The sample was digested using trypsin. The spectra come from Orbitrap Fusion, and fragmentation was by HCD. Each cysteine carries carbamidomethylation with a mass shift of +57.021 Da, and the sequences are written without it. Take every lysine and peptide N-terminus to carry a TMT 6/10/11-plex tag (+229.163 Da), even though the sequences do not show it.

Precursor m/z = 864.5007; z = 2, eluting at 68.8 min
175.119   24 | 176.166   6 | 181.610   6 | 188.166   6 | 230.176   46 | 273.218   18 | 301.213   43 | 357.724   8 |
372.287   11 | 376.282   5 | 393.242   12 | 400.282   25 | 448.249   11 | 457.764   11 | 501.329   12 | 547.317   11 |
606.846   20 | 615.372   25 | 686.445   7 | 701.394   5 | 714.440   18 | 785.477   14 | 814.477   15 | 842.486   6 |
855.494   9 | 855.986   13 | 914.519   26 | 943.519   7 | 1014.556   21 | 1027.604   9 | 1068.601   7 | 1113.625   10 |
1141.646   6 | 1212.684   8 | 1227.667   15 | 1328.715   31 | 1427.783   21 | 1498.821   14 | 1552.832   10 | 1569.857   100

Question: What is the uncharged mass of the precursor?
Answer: The value is 1726.987 Da, the product of (m/z − 1.00728) and 2.

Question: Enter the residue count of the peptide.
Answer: Residue count: 14.

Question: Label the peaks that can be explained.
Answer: [(175.119, "y1+"), (301.213, "b1+"), (372.287, "a2+"), (400.282, "b2+"), (501.329, "b3+"), (615.372, "b4+"), (686.445, "a5+"), (701.394, "y6+"), (714.440, "b5+"), (785.477, "b6+"), (814.477, "y7+"), (855.494, "prec-H2O++"), (855.986, "prec-NH3++"), (914.519, "b7+"), (943.519, "y8+"), (1014.556, "y9+"), (1027.604, "b8+"), (1113.625, "y10+"), (1141.646, "b9+"), (1212.684, "b10+"), (1227.667, "y11+"), (1328.715, "y12+"), (1427.783, "y13+")]

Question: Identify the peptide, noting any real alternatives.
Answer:
1) AVTNVAELNALVER (secure, 99%)

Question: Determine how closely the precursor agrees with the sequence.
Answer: We calculate m/z 864.4963, so the error is +5.1 ppm.